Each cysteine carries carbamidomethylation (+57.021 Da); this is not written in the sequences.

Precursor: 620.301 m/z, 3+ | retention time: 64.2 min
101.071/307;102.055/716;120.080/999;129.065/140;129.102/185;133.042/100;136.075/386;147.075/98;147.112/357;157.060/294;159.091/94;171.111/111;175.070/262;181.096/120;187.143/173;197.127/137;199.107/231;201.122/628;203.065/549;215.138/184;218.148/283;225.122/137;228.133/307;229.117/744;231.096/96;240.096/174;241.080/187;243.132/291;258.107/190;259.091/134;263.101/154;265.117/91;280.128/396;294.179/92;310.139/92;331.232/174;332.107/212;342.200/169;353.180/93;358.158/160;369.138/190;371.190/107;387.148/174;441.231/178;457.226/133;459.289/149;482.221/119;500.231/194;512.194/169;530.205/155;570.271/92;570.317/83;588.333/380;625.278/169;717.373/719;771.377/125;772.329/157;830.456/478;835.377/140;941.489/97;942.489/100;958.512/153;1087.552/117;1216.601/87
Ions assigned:
- 717.37: y6
- 102.06: imm E
- 201.12: y2-17
- 203.07: b2
- 830.46: y7
- 588.33: y5
- 147.11: y1
- 101.07: imm Q
- 218.15: y2
- 175.07: a2
- 332.11: b3
- 500.23: internal LEEQ
- 369.14: internal EEQ-18
- 129.10: y1-18
- 441.23: internal EPTL
- 387.15: internal EEQ
- 331.23: y3
- 512.19: b5-18
- 625.28: b6-18
- 772.33: b7
- 530.21: b5
- 958.51: y8
- 459.29: y4
- 1087.55: y9
- 371.19: internal EQL
- 942.49: y8-17 13C
- 941.49: y8-17
- 353.18: internal EQL-18
- 570.27: internal PTLEE
- 1216.60: y10
- 570.32: y5-18
Likeliest peptide: SDEPTLEEQLEEQLAK (confident, 99%)
Formula: C78H127N19O33 | Matched intensity: 52% | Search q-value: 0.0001 | Source protein: peptidylprolyl isomerase (LOC116303842, A0A6P8ISL5) | Specificity: one end was not made by the enzyme | Order not fixed by the main ion series: S1-D2, P4-T5

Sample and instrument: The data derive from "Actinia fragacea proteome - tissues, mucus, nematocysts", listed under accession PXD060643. Taxonomy: Actinia fragacea. Conditions of this sample: extract: SDT buffer protein extract, trypsin digest. Protein cleavage by trypsin. Recorded with HCD fragmentation (instrument: Q Exactive HF).